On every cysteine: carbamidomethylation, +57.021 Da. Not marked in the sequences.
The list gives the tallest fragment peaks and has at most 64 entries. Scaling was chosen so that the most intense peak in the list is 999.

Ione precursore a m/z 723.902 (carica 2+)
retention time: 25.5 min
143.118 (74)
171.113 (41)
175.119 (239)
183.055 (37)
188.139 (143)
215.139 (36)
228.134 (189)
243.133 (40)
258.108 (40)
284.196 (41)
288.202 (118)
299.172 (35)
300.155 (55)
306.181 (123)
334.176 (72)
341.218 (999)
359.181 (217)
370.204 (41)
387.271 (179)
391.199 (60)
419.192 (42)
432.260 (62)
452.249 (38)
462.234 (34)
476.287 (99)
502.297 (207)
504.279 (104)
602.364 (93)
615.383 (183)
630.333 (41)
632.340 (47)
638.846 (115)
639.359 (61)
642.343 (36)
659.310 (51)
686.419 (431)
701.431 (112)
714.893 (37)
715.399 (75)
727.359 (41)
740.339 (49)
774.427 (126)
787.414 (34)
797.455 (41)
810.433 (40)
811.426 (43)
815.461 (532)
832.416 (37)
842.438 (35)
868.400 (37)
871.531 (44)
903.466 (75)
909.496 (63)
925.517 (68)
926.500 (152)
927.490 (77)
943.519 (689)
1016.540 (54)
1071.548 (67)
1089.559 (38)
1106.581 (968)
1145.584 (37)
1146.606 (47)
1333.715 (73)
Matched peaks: {"143.12": "a_2", "171.11": "b_2", "175.12": "y_1", "228.13": "int GK[Acetyl]", "258.11": "int QE", "288.20": "y_2", "300.16": "int ALD", "306.18": "int K[Acetyl]Y-CO", "334.18": "int K[Acetyl]Y", "341.22": "b_3", "387.27": "y_3", "391.20": "int GK[Acetyl]Y", "462.23": "int K[Acetyl]YQ", "476.29": "a_4", "502.30": "y_4", "504.28": "b_4", "615.38": "y_5", "630.33": "y_10-NH3 2+", "632.34": "b_5", "638.85": "y_10 2+", "686.42": "y_6", "714.89": "precursor-H2O 2+", "797.46": "y_7-H2O", "815.46": "y_7", "832.42": "b_7", "925.52": "y_8-H2O", "926.50": "y_8-NH3", "927.49": "b_8-H2O", "943.52": "y_8", "1089.56": "y_9-NH3", "1106.58": "y_9", "1333.72": "y_11"}
Ranking:
#1 LGK[Acetyl]YQEALDVIR | 0.55
#2 [Acetyl]-LGKYQEALDVIR | 0.45
The doubt is over which residue is modified.
From protein: N-alpha-acetyltransferase 25, NatB auxiliary subunit (NAA25, Q14CX7) | Location: 206-217 | Species: Homo sapiens | Neutral mass: 1445.789 Da

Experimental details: In terms of species, the sample is from Homo sapiens. A COFRADIC protocol is applied to enrich ubiquitinated peptides from a native human Jurkat cell lysate and map endogenous ubiquitination sites without tagged ubiquitin or remnant antibodies. A single lysate was processed and its COFRADIC fractions were analysed separately by LC-MS/MS. Protein amino groups acetylated, ubiquitin removed by USP2 catalytic core, freed lysine amines chemically tagged; ubiquitinated peptides isolated by COFRADIC fractionation; LC-MS/MS on Q Exactive. Sample conditions: run type: fraction series; strain: Jurkat; material: cell lysate; extract: ubiquitinated peptides (COFRADIC enrichment); method: Q Exactive. The digesting enzyme was trypsin. Fragmentation mode: HCD.